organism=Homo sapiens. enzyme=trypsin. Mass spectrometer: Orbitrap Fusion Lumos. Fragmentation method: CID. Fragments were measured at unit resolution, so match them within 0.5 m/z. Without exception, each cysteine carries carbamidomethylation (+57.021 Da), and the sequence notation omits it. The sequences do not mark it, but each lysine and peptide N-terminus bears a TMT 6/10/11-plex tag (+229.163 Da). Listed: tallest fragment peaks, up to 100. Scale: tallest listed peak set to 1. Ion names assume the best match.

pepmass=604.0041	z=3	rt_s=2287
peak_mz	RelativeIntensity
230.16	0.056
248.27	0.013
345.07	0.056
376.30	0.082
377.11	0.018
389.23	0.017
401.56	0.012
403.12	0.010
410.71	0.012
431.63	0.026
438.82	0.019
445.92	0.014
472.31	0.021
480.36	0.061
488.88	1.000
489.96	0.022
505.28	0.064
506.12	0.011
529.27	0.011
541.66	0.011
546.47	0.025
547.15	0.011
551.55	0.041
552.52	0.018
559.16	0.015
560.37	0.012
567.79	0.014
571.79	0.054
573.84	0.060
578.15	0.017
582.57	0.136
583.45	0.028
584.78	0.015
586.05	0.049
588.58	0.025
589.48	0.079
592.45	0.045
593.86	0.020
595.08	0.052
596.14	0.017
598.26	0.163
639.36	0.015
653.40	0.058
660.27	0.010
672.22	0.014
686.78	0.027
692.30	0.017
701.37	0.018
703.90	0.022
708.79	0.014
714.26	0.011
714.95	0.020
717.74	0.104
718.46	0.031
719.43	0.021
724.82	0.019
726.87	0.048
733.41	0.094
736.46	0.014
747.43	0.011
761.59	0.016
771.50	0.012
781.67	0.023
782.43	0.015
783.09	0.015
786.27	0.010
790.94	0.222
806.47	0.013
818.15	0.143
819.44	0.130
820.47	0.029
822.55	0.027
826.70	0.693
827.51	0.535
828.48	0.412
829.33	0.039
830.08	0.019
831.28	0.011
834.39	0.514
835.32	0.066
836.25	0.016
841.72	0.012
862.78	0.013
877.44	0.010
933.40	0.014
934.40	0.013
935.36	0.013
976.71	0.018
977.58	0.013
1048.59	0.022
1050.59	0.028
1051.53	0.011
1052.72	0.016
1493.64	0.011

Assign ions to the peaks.
376.30 = y1; 488.88 = y4++; 546.47 = y5++; 733.41 = y8++; 345.07 = b1; 834.39 = b5; 717.74 = b8++; 598.26 = parent-H2O+++; 377.11 = y1 iso1; 835.32 = b5 iso1

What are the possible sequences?
DCTLDNKEK - 99%